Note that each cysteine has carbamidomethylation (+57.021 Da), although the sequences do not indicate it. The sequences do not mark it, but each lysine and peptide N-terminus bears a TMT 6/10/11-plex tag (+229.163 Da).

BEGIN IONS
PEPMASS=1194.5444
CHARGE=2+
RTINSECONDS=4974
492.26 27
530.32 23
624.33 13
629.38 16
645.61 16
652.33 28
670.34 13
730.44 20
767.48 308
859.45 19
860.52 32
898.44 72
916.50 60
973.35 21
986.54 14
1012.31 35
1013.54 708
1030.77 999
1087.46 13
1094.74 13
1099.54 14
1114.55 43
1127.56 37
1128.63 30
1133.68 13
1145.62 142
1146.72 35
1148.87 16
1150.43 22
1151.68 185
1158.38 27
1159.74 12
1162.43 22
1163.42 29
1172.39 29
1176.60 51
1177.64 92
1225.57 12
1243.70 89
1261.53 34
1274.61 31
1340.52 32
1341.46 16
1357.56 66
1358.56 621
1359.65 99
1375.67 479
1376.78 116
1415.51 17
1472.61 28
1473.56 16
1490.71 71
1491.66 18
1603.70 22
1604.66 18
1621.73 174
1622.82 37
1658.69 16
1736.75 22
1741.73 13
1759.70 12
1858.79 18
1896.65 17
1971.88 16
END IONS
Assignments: 492.26 is b2 | 530.32 is y4 | 629.38 is y5 | 652.33 is b3 | 730.44 is y6 | 767.48 is b4 | 898.44 is b5 | 916.50 is y7 | 1013.54 is b6 | 1030.77 is y9 or y17²⁺ | 1114.55 is b7 | 1127.56 is y10-H2O | 1145.62 is y10 | 1146.72 is y10+i | 1225.57 is b8-H2O | 1243.70 is b8 | 1274.61 is y11 | 1340.52 is b9-H2O | 1341.46 is b9-H2O+i | 1357.56 is y12-H2O | 1358.56 is b9 | 1359.65 is b9+i | 1375.67 is y12 | 1376.78 is y12+i | 1472.61 is b11 | 1473.56 is b11+i | 1490.71 is y13 | 1491.66 is y13+i | 1603.70 is y14-H2O | 1621.73 is y14 | 1622.82 is y14+i | 1658.69 is b12 | 1736.75 is y15 | 1741.73 is b13-H2O | 1858.79 is b14 | 1971.88 is b15
Possible peptides:
1. VYCDMN(deam)TEN(deam)GGWTVIQNR, 0.99
Theoretical neutral mass: 2387.0725 Da | Error: +0.7 ppm | Backbone bonds with an ion: 13 of 17 | Source protein: Fibrinogen beta chain (FGB, P02675) | Location: 268-285 | Taxon: Homo sapiens | Order taken from the database: V1-Y2, Q16-R18

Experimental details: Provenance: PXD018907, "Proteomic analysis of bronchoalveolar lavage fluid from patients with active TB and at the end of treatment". Origin (species): Homo sapiens. Sample conditions: material: bronchoalveolar lavage fluid supernatant; mixed groups: active TB pretreatment and end of treatment in one TMT set; extract: albumin and IgG depleted, C18 StageTip fractionated peptides; fraction: fraction 3. The proteins underwent trypsin digestion. Instrument: Orbitrap Fusion Lumos (fragmentation by CID). Fragments were measured at unit resolution, so match them within 0.5 m/z.